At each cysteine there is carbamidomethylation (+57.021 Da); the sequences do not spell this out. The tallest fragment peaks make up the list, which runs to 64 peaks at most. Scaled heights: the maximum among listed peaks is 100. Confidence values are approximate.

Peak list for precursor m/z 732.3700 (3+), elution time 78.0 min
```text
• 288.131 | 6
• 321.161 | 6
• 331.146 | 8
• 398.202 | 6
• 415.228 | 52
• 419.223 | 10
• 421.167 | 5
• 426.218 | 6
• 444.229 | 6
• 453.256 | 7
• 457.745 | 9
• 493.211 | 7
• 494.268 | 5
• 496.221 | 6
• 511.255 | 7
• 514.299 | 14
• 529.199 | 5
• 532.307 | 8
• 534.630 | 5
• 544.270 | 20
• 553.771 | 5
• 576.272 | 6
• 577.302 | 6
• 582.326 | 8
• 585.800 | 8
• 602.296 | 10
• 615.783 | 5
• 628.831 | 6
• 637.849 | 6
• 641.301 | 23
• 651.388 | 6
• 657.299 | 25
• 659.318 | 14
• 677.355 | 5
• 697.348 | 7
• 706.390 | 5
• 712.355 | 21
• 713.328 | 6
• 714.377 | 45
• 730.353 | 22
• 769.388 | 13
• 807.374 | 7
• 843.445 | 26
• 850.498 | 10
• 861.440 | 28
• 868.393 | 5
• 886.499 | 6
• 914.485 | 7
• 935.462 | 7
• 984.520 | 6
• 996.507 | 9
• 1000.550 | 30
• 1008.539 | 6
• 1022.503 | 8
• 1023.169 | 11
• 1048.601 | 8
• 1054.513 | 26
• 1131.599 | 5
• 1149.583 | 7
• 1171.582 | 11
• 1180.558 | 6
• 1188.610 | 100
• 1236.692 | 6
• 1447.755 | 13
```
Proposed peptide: QAMIQSALATGDFFGLEPGNK (fairly confident)
Chemical formula: C97H151N25O31S
Intensity explained: 39%
Bonds covered: 11 of 20
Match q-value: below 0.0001
Observed mass: 2194.088 Da
Residues the ladder does not order: Q1-M3, Q5-S6, G11-F13, G15-L16, P18-K21
Peak annotations: b3 331.146, y4-NH3 398.202, y4 415.228, internal TGDF 421.167, b4-H2O 426.218, b4 444.229, y5 544.270, y10-NH3(2+) 553.771, y12(2+) 641.301, b6 659.318, y7-NH3 697.348, b7-H2O 712.355, b7-NH3 713.328, y7 714.377, b7 730.353, b8 843.445, y8 861.440, b9 914.485, y11 1180.558

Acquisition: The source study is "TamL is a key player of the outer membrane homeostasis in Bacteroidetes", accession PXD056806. The sample analysed here came from Flavobacterium johnsoniae. Recorded for this sample: medium: CYE medium. The sample was digested using trypsin. Data were collected on timsTOF Pro.